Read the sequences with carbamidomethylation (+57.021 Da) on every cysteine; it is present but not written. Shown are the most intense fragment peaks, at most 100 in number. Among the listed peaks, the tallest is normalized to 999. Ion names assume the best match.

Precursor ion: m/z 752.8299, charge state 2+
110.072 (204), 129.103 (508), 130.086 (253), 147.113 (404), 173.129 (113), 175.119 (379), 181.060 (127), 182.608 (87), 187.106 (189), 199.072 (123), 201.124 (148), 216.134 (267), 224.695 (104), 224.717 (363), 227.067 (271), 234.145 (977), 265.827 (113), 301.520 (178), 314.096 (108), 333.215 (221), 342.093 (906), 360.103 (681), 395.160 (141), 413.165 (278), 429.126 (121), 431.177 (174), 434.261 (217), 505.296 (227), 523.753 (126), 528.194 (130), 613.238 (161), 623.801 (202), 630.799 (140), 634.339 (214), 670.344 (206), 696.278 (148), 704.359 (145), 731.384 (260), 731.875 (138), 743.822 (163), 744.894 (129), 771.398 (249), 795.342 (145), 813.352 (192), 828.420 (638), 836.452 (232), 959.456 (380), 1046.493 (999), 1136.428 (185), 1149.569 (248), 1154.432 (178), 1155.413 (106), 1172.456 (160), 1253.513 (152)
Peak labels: y1 +K (147.113), y2 +S (234.145), y3 +V (333.215), y4 +T (434.261), y5 +A (505.296), y6 +E (634.339), y7 +H (771.398), y8 +G (828.420), y9 +M (959.456), y10 +S (1046.493), y10²⁺ (523.753), y12²⁺ +DV (630.799), b3 +EDD (360.103), b11 (1172.456), y1-H2O (129.103), y1-NH3 (130.086), y2-H2O (216.134), b2-H2O (227.067), b3-H2O (342.093), b5-H2O (528.194), b11-H2O (1154.432), b12-H2O (1253.513), p-H2O²⁺ (743.822), internal-TV-CO (173.129), internal-VS (187.106), internal-TV (201.124), imm H (110.072)
Putative peptide: EDDVSMGHEATVSK
Confidence: 0.90
Other contenders: n/a
Monoisotopic mass: 1503.6511 Da | Mass error: -3.9 ppm | Share of listed intensity explained: 66% | Cleavages seen: 12 of 13 | From protein: Fe-S cluster assembly protein SufB (sufB, A0ABY6I3C7) | Position in protein: 404-417 | Neutral mass: 1503.645 Da | Residues the ladder does not order: E1-D2

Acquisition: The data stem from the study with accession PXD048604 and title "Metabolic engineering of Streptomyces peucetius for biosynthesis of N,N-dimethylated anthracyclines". Sample: Streptomyces peucetius subsp. caesius. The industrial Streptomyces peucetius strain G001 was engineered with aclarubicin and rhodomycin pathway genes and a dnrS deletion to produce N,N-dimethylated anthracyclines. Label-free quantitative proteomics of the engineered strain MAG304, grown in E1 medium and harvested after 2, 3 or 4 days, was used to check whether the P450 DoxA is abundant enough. The proteins underwent trypsin digestion. The spectra come from Q Exactive HF, and fragmentation was by HCD.